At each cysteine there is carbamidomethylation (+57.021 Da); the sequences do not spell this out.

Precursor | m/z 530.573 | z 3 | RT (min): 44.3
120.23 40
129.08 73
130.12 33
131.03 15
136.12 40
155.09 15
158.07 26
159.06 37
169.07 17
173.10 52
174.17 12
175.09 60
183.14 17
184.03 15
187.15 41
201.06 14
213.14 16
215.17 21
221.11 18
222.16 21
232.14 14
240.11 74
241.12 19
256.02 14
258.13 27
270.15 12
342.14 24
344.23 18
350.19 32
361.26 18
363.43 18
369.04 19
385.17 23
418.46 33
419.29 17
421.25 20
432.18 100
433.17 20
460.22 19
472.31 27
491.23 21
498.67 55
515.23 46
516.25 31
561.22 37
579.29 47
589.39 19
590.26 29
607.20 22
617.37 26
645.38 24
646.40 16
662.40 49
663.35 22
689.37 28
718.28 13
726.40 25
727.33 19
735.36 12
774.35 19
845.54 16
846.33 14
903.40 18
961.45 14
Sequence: EKYGEEQFM(ox)AWR
Posterior probability: 99%
Molecular formula: C71H100N18O22S
Share of listed intensity explained: 37%
Bond coverage: 8 of 11
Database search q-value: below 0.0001
Protein's organism: Mycolicibacterium smegmatis
Neutral mass: 1588.697 Da
Order not fixed by the main ion series: E1-K2, G4-E5, E6-Q7
Matched peaks:
- imm(F), 120.23
- imm(Y), 136.12
- y1-NH3, 158.07
- imm(W), 159.06
- y1, 175.09
- b2-H2O or b4²⁺, 240.11
- b2, 258.13
- y2, 361.26
- b3, 421.25
- y3, 432.18
- y3 13C, 433.17
- b4-H2O, 460.22
- y4-H2O, 561.22
- y4, 579.29
- b5-NH3, 590.26
- b5, 607.20
- b6-H2O, 718.28
- y5, 726.40

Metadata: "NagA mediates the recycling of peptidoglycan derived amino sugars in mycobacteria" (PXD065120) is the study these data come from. The analysed material came from Mycolicibacterium smegmatis. The sample: material: whole cells; medium: Middlebrook 7H9; time: mid-exponential phase (OD600 0.8); genotype: nagA deletion mutant. Proteolysis was carried out with trypsin. Spectra from Orbitrap Fusion. Fragment tolerance: 0.5 m/z.